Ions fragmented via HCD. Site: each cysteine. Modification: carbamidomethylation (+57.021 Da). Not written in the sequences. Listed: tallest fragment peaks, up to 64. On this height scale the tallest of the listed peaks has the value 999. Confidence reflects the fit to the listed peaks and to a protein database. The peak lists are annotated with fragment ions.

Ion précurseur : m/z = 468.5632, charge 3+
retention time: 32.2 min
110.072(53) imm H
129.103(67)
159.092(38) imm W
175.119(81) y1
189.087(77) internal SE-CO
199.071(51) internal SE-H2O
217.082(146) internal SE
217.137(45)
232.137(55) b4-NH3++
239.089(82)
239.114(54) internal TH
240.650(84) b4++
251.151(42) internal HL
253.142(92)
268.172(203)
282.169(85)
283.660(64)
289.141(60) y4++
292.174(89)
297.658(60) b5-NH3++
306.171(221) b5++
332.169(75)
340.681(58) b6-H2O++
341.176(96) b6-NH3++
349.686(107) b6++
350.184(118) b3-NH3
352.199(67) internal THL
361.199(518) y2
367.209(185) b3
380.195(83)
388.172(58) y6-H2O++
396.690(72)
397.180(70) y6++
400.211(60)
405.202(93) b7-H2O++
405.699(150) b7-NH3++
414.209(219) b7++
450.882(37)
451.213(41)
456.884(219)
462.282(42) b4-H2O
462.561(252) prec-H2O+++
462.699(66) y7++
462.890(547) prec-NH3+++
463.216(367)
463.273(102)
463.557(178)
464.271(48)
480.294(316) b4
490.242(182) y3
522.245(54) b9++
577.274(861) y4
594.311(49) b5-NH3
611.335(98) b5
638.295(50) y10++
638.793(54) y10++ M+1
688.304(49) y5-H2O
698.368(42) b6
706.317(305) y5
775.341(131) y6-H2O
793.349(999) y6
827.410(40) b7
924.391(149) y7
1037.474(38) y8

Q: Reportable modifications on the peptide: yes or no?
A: No modification to report.

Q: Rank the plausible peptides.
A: KTHLMSESEWR
Certainty: 0.99

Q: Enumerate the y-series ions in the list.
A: y1, y2, y3, y4, y5, y6, y7, y8 and y10.

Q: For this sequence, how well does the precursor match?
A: With a calculated m/z of 468.5627, the error comes to +1.0 ppm.

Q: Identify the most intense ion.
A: The signal at m/z 793.349 corresponds to y6, namely the last 6 residues (SESEWR), charge 1+.

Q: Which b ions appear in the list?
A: b3, b4, b5, b6, b7 and b9.